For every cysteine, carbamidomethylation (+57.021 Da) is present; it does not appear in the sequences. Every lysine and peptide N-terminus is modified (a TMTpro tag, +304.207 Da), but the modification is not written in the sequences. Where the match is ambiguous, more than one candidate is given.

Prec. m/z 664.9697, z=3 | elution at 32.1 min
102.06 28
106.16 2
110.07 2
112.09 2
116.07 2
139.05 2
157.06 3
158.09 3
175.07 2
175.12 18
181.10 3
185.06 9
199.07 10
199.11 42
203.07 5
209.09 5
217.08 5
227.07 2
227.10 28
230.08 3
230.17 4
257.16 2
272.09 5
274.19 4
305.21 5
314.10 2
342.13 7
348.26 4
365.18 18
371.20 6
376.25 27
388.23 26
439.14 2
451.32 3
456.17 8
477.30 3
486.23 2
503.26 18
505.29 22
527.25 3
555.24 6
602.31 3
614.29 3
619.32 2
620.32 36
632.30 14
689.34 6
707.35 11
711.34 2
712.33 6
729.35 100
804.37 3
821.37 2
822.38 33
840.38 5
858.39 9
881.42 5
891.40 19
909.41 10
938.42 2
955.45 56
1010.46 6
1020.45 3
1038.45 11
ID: AEDSDSEPEPEDNVR
Chance of being right: 99%
PTMs: only the fixed ones
Molecular formula: C74[13C]7H126N20[15N]2O36
Precursor error: -0.4 ppm
Share of listed intensity explained: 94%
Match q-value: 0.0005
Protein: 5'-3' exoribonuclease 2 (XRN2, Q9H0D6)
Stretches of unproven order: none
Interpreted peaks:
102.06  E immonium
112.09  R-NH3 immonium
158.09  y1-NH3
175.07  int. DS-CO
175.12  y1
185.06  int. DS-H2O
199.07  int. SE-H2O
199.11  int. EP-CO
203.07  int. DS
209.09  int. EP-H2O
217.08  int. SE
227.10  int. EP
230.08  int. DN
257.16  y2-NH3
274.19  y2
305.21  tag ion
342.13  int. PED
348.26  a1
365.18  y6(2+)
371.20  y3-NH3
376.25  b1
388.23  y3
456.17  int. PEDN
477.30  a2
486.23  y4-NH3
503.26  y4
505.29  b2
555.24  int. PEDNV
602.31  b3-H2O
614.29  y5-H2O
620.32  b3
632.30  y5
689.34  b4-H2O
707.35  b4
711.34  y6-H2O
712.33  y6-NH3
729.35  y6
804.37  b5-H2O
822.38  b5
840.38  y7-H2O
858.39  y7
881.42  a6
891.40  b6-H2O
909.41  b6
938.42  y8-NH3
955.45  y8
1010.46  a7
1020.45  b7-H2O
1038.45  b7

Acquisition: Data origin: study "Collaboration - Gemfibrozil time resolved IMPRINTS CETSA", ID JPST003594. Sample organism: Homo sapiens. Recorded for this sample: strain: PC3; fraction: 8. The peptides come from proteins digested with trypsin. Run on Q Exactive, fragmented with HCD.